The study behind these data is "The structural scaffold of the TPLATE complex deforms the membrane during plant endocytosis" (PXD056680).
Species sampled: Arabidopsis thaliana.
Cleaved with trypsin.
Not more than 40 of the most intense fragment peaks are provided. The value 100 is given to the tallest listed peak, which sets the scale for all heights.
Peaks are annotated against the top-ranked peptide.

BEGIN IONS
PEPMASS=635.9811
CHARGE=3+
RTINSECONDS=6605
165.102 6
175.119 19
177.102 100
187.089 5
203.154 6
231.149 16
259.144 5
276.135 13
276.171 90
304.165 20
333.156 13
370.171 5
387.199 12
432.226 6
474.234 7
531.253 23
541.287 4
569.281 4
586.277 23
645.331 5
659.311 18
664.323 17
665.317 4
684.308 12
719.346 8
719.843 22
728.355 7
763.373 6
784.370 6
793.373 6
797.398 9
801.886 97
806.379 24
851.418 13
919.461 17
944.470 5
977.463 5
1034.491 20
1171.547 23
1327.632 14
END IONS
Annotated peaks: 177.102 is a(1), 801.886 is y(14)^2, 276.171 is a(2), 806.379 is y(7), 1171.547 is y(10), 531.253 is y(5), 586.277 is y(10)^2, 719.843 is y(13)-17^2, 1034.491 is y(9), 304.165 is b(2), 175.119 is y(1), 659.311 is y(6), 919.461 is y(8), 664.323 is y(12)^2, 1327.632 is y(12), 851.418 is y(15)^2, 276.135 is int(FQ), 333.156 is int(FQG), 387.199 is y(3), 719.346 is y(13)-18^2, 728.355 is y(13)^2, 474.234 is y(4), 793.373 is y(14)-17^2, 432.226 is int(VFQG), 370.171 is y(3)-17
Hits: {"[Carbamidomethyl]-FVFQGVHDIFQGSPDR": "80%"}